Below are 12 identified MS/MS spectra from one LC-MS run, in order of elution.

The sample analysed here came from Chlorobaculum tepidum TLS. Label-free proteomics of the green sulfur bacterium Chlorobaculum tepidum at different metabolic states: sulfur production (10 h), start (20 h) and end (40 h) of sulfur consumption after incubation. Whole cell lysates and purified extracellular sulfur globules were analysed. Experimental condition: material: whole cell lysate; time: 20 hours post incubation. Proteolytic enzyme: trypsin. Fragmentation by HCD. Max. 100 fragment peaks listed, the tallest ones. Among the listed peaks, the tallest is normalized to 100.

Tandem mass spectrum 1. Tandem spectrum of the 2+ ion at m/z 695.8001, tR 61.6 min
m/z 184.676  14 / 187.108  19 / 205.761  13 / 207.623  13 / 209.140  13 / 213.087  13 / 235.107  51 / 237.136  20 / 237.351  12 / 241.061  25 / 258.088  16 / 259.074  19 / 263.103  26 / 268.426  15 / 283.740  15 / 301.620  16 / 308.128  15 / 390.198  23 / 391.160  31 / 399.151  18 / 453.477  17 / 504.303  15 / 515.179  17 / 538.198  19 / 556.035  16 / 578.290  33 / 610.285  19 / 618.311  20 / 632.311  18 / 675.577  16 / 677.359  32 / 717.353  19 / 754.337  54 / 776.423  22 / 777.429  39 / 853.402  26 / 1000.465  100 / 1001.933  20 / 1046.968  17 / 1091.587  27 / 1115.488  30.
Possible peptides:
1. DFQM(+15.99)VGSGYNEK: very strong
Chemical formula: C59H87N15O22S
Explained intensity: 26%
Cleavages seen: 6 of 11
Taxon: Chlorobaculum tepidum
Stretches of unproven order: D1-F2, G6-S7, G8-Y9, N10-K12
Interpreted peaks:
390.198 → y3
610.285 → y5
754.337 → y7
853.402 → y8
263.103 → b2
391.160 → b3
538.198 → b4
235.107 → a2

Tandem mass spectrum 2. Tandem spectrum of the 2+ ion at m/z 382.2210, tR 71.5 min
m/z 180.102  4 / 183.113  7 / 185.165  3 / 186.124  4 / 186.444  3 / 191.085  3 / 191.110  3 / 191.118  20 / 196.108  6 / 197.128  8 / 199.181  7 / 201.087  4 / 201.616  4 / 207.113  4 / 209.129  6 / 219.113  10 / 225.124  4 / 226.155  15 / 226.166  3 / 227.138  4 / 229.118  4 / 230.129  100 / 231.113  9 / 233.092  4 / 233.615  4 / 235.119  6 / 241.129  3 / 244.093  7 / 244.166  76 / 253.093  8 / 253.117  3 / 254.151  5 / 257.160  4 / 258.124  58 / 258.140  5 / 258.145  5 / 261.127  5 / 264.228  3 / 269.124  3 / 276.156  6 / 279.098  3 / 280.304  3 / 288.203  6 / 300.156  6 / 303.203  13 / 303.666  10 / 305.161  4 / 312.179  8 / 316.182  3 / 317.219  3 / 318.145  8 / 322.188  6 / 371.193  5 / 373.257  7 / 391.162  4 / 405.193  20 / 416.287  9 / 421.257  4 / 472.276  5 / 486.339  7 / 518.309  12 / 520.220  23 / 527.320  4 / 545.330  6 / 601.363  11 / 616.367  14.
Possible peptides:
1. FAEIGVK: strong
Chemical formula: C36H58N8O10
Explained intensity: 12%
Cleavages seen: 4 of 6
Taxon: Chlorobaculum tepidum
Stretches of unproven order: G5-K7
Interpreted peaks:
303.203 → y3
416.287 → y4
545.330 → y5
616.367 → y6
219.113 → b2
527.320 → y5-H2O
191.118 → a2

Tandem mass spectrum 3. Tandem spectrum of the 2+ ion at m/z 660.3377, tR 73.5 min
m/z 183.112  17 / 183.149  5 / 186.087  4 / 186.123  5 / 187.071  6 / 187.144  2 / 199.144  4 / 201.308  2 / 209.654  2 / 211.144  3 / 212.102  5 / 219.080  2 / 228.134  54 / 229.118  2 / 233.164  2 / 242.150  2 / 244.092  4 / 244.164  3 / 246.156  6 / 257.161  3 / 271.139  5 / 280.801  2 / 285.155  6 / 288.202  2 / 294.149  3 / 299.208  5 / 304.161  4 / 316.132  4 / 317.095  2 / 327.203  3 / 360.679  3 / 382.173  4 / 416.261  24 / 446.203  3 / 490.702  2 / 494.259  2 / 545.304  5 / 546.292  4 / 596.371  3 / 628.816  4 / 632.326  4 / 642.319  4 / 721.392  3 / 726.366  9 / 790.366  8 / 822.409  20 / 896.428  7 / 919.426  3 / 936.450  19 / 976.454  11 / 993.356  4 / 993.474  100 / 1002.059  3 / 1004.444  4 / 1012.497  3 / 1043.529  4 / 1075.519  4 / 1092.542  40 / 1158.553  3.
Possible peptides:
1. GAVVGNYNEGLAR: very strong
Chemical formula: C56H90N18O19
Explained intensity: 67%
Cleavages seen: 7 of 12
Taxon: Chlorobaculum tepidum
Stretches of unproven order: G1-V3, Y7-N8, G10-L11, A12-R13
Interpreted peaks:
246.156 → y2
416.261 → y4
545.304 → y5
822.409 → y7
936.450 → y8
993.474 → y9
1092.542 → y10
228.134 → b3
327.203 → b4
642.319 → y6-NH3
919.426 → y8-NH3
976.454 → y9-NH3
1075.519 → y10-NH3
299.208 → a4
187.071 → internal EG
199.144 → internal VV
242.150 → internal GLA
244.092 → internal NE
271.139 → internal VGN

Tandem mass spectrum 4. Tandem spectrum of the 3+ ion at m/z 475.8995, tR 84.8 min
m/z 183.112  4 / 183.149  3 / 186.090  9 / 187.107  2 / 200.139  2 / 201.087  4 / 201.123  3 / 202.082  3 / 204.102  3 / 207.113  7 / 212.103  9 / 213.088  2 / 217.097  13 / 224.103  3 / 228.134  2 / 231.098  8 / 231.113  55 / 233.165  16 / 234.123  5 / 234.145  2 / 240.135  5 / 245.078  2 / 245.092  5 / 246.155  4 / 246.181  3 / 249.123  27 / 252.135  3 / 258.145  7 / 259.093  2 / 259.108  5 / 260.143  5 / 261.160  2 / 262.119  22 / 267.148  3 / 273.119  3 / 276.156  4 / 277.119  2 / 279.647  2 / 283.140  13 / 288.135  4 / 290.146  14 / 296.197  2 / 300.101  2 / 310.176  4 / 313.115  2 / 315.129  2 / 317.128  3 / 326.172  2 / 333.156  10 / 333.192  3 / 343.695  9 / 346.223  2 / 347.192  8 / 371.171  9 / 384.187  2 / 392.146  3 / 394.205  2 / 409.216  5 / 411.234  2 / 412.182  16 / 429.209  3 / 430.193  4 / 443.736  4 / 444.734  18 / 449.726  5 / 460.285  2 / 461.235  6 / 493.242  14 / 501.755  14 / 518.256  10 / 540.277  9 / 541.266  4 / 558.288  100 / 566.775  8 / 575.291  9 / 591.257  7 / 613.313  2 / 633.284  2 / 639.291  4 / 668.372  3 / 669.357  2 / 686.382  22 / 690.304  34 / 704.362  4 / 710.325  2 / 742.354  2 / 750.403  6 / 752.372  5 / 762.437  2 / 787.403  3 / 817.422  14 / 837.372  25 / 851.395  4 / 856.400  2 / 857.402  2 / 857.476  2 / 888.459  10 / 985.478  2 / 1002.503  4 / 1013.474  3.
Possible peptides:
1. EFFNAMKPNAEK: very strong
Chemical formula: C64H96N16O19S
Explained intensity: 53%
Cleavages seen: 9 of 11
Taxon: Chlorobaculum tepidum
Stretches of unproven order: E1-F2, E11-K12
Interpreted peaks:
276.156 → y2
347.192 → y3
461.235 → y4
558.288 → y5
279.647 → y5(2+)
686.382 → y6
343.695 → y6(2+)
817.422 → y7
409.216 → y7(2+)
888.459 → y8
444.734 → y8(2+)
1002.503 → y9
501.755 → y9(2+)
575.291 → y10(2+)
277.119 → b2
258.145 → y2-H2O
540.277 → y5-H2O
541.266 → y5-NH3
668.372 → y6-H2O
669.357 → y6-NH3
985.478 → y9-NH3
493.242 → y9-NH3(2+)
259.108 → b2-H2O
591.257 → b5-H2O
249.123 → a2
201.087 → internal AE
212.103 → internal PN
234.123 → internal FN-CO
260.143 → internal MK
262.119 → internal FN
283.140 → internal PNA
315.129 → internal NAE
317.128 → internal NAM
333.156 → internal FNA
411.234 → internal KPNA
412.182 → internal PNAE

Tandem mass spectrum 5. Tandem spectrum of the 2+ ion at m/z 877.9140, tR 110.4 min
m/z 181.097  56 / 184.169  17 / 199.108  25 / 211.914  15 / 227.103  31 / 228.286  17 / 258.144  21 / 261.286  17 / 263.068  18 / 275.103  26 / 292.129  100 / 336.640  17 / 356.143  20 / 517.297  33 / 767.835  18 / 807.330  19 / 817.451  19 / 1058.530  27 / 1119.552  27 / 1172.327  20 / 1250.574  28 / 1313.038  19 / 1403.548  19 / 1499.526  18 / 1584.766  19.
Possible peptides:
1. YQVNMGNMNSVLQEK: strong
Chemical formula: C73H119N21O25S2
Explained intensity: 42%
Cleavages seen: 6 of 14
Taxon: Chlorobaculum tepidum
Stretches of unproven order: Y1-Q2, V3-N4, G6-N7, N9-V11, L12-K15
Interpreted peaks:
517.297 → y4
817.451 → y7
1119.552 → y10
1250.574 → y11
292.129 → b2
807.330 → b7
258.144 → y2-H2O
275.103 → b2-NH3

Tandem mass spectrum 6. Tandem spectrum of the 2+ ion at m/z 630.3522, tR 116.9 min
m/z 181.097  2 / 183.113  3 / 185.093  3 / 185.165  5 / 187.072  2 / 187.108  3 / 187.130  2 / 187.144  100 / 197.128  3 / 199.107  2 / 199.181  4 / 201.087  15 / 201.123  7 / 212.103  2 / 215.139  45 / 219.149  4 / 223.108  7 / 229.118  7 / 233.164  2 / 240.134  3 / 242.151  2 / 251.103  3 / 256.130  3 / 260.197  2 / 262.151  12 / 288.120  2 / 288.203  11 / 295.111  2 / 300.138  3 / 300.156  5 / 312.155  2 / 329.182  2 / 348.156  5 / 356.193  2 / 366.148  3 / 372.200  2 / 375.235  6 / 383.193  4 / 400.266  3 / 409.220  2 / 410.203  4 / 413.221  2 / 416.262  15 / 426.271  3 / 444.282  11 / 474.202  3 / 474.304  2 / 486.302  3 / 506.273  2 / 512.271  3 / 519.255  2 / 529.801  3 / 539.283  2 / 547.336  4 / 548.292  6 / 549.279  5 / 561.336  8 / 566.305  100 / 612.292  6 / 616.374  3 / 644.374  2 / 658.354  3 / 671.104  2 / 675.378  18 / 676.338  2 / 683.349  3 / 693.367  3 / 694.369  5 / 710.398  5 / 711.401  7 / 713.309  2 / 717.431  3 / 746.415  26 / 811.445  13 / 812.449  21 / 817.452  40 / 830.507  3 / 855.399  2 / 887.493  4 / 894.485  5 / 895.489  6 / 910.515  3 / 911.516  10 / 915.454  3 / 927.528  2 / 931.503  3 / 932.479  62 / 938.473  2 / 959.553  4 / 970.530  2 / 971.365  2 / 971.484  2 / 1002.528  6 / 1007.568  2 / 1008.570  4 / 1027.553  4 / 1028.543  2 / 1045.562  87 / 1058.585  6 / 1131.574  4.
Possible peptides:
1. TILDAANSVISR: very strong
Chemical formula: C53H94N16O19
Explained intensity: 52%
Cleavages seen: 9 of 11
Taxon: Chlorobaculum tepidum
Stretches of unproven order: T1-I2, S11-R12
Interpreted peaks:
262.151 → y2
375.235 → y3
474.304 → y4
561.336 → y5
675.378 → y6
746.415 → y7
817.452 → y8
932.479 → y9
1045.562 → y10
215.139 → b2
658.354 → y6-NH3
915.454 → y9-NH3
1027.553 → y10-H2O
1028.543 → y10-NH3
197.128 → b2-H2O
187.144 → a2
183.113 → internal IS-H2O
187.072 → internal DA
187.108 → internal SV
201.123 → internal IS
229.118 → internal LD
300.156 → internal LDA

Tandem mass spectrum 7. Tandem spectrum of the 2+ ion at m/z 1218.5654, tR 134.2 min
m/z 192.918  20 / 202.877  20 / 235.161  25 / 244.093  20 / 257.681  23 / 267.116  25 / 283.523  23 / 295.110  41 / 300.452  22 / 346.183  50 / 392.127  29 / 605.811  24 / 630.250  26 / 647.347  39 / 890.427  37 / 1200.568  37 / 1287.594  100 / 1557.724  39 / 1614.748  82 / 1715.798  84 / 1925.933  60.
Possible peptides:
1. M(+15.99)FDTPITGGNVSFYNETSLGGGR: strong
Chemical formula: C105H158N28O37S
Explained intensity: 78%
Cleavages seen: 10 of 22
Taxon: Chlorobaculum tepidum
Stretches of unproven order: M1-F2, D3-T4, P5-I6, G9-V11, F13-Y14, N15-E16, T17-L19, G20-R23
Interpreted peaks:
346.183 → y4
647.347 → y7
890.427 → y9
1200.568 → y11
1287.594 → y12
1557.724 → y15
1614.748 → y16
1715.798 → y17
1925.933 → y19
295.110 → b2
392.127 → b3-H2O
267.116 → a2
244.093 → internal NE

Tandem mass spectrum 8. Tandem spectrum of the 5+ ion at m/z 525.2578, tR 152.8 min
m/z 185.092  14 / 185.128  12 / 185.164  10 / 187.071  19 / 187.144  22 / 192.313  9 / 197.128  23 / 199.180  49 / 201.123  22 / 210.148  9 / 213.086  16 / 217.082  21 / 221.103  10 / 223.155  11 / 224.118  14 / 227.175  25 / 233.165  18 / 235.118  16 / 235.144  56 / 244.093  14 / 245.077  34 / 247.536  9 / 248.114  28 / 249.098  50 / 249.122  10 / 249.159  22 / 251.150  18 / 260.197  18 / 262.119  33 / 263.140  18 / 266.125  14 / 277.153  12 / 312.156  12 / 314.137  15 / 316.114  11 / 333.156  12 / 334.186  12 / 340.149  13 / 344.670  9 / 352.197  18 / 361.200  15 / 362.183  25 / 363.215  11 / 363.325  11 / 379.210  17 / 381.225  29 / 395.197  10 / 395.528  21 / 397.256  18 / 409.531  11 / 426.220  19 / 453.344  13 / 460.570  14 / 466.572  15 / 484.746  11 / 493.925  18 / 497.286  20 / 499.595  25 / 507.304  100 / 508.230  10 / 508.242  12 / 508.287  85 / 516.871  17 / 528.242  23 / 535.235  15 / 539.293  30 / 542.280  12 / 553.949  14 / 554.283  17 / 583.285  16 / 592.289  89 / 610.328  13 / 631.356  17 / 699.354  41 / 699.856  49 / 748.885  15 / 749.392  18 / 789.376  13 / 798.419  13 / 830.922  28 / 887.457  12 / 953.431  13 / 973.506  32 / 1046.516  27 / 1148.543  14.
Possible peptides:
1. GGFMAAADELYVTIHGQGGHASAPHK: strong
Chemical formula: C115H172N34O35S
Explained intensity: 29%
Cleavages seen: 10 of 25
Taxon: Chlorobaculum tepidum
Stretches of unproven order: G1-F3, M4-A6, A7-L10, T13-I14, G16-H20, S22-A23, P24-K26
Interpreted peaks:
381.225 → y3
539.293 → y5
610.328 → y6
1046.516 → y11
592.289 → y12(2+)
395.197 → y12(3+)
699.354 → y14(2+)
466.572 → y14(3+)
748.885 → y15(2+)
499.595 → y15(3+)
553.949 → y16(3+)
262.119 → b3
535.235 → b6
363.215 → y3-H2O
583.285 → y12-H2O(2+)
266.125 → internal GHA
316.114 → internal ADE
334.186 → internal TIH-H2O
352.197 → internal TIH
554.283 → y16(3+) isotope
699.856 → y14(2+) isotope
749.392 → y15(2+) isotope

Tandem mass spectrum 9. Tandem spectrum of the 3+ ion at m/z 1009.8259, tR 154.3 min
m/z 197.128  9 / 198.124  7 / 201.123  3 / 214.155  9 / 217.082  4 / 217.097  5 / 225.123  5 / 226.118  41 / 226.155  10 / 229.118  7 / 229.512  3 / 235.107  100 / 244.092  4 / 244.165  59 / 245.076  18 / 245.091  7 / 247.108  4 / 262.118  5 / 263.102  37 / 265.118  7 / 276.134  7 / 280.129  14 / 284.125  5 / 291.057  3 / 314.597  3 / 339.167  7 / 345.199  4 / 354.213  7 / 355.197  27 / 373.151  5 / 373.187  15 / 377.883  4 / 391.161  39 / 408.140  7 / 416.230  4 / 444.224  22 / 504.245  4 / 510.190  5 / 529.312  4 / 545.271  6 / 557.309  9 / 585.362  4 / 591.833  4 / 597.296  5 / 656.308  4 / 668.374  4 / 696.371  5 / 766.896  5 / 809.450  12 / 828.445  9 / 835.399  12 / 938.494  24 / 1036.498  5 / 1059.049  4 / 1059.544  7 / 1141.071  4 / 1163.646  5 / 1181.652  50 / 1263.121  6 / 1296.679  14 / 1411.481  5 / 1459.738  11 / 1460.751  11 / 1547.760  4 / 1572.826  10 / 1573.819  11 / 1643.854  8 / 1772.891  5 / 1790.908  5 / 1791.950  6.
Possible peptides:
1. DFQIDEYTPQFALYDPQKDQVIEPK: very strong
Chemical formula: C139H203N31O45
Explained intensity: 75%
Cleavages seen: 12 of 24
Taxon: Chlorobaculum tepidum
Stretches of unproven order: D1-F2, D5-Y7, T8-F11, P16-K18, D19-Q20, V21-E23, P24-K25
Interpreted peaks:
244.165 → y2
585.362 → y5
828.445 → y7
1181.652 → y10
1296.679 → y11
1459.738 → y12
1572.826 → y13
1643.854 → y14
1059.049 → y18(2+)
263.102 → b2
391.161 → b3
504.245 → b4
226.155 → y2-H2O
355.197 → y3-H2O
1163.646 → y10-H2O
245.091 → b2-H2O
373.151 → b3-H2O
235.107 → a2
198.124 → internal PQ-CO
201.123 → internal ID-CO
217.082 → internal DE-CO
226.118 → internal PQ
229.118 → internal ID
244.092 → internal DQ
245.076 → internal DE
247.108 → internal YT-H2O
265.118 → internal YT
276.134 → internal FQ
354.213 → internal PQK
373.187 → internal PQF
408.140 → internal DEY
444.224 → internal PQFA
557.309 → internal PQFAL
597.296 → internal PQKDQ
696.371 → internal PQKDQV
1059.544 → y18(2+) isotope
1460.751 → y12 isotope
1573.819 → y13 isotope

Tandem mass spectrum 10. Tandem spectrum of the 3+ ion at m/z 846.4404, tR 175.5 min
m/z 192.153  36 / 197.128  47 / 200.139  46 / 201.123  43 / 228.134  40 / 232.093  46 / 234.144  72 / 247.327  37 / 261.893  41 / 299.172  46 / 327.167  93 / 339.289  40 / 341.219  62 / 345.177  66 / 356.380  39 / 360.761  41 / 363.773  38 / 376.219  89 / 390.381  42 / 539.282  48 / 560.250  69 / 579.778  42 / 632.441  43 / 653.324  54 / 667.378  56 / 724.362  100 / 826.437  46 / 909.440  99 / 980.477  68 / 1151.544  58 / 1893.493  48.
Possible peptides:
1. SGSIINIASIIGLM(+15.99)GNAGQANYAASK: strong
Chemical formula: C108H181N31O37S
Explained intensity: 67%
Cleavages seen: 10 of 25
Taxon: Chlorobaculum tepidum
Stretches of unproven order: S1-S3, I5-M14, G15-N16, G18-Q19, S25-K26
Interpreted peaks:
234.144 → y2
376.219 → y4
539.282 → y5
653.324 → y6
327.167 → y6(2+)
724.362 → y7
909.440 → y9
980.477 → y10
1151.544 → y12
232.093 → b3
345.177 → b4
667.378 → b7-H2O
826.437 → b9-NH3
200.139 → internal IN-CO
201.123 → internal SI
228.134 → internal IN
299.172 → internal NIA
341.219 → internal IIN

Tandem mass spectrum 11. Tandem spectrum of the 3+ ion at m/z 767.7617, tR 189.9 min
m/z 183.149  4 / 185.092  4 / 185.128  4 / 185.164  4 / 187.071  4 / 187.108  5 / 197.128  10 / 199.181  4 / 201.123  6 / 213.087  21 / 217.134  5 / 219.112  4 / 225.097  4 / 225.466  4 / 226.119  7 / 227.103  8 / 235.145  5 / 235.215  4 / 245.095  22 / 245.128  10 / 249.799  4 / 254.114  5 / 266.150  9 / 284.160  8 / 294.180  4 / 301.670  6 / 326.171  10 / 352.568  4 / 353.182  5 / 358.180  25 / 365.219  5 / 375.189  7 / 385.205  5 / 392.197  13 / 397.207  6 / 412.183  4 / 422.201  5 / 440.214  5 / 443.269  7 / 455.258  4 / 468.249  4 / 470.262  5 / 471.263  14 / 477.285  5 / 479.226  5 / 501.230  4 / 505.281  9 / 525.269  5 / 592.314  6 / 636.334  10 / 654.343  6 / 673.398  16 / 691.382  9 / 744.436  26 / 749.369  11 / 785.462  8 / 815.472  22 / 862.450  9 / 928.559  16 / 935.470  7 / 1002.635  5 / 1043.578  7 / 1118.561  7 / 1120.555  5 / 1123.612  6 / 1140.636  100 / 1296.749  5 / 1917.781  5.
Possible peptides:
1. VSPFFIPM(+15.99)LIPDIAAGQISIR: very strong
Chemical formula: C108H173N25O28S
Explained intensity: 54%
Cleavages seen: 10 of 20
Taxon: Chlorobaculum tepidum
Stretches of unproven order: V1-S2, F4-I6, P7-M8, G16-R21
Interpreted peaks:
673.398 → y6
744.436 → y7
815.472 → y8
928.559 → y9
1043.578 → y10
1140.636 → y11
187.108 → b2
284.160 → b3
691.382 → b6
935.470 → b8
1123.612 → y11-NH3
266.150 → b3-H2O
326.171 → internal IPD
358.180 → internal IPM(+15.99)
392.197 → internal PFF
397.207 → internal PDIA
468.249 → internal PDIAA
471.263 → internal IPM(+15.99)L
479.226 → internal SPFF
505.281 → internal PFFI
525.269 → internal PDIAAG
749.369 → internal PFFIPM(+15.99)

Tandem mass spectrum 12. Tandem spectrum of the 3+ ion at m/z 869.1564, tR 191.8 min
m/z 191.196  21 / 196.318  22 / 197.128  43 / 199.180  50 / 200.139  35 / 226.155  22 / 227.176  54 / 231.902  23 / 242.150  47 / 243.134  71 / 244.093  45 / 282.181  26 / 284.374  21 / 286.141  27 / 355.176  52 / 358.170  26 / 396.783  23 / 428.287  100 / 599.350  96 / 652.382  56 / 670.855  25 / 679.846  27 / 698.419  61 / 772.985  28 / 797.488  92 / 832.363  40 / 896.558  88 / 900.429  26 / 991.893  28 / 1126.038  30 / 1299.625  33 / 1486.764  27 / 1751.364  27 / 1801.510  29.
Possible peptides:
1. LLAPAWISPFAWNEIVVVGNPALK: strong
Chemical formula: C127H193N29O30
Explained intensity: 56%
Cleavages seen: 7 of 23
Taxon: Chlorobaculum tepidum
Stretches of unproven order: A3-W6, I7-I15, G19-N20, P21-K24
Interpreted peaks:
428.287 → y4
599.350 → y6
698.419 → y7
797.488 → y8
896.558 → y9
227.176 → b2
652.382 → b6
199.180 → a2
243.134 → internal EI
244.093 → internal NE
282.181 → internal LAP
355.176 → internal PAW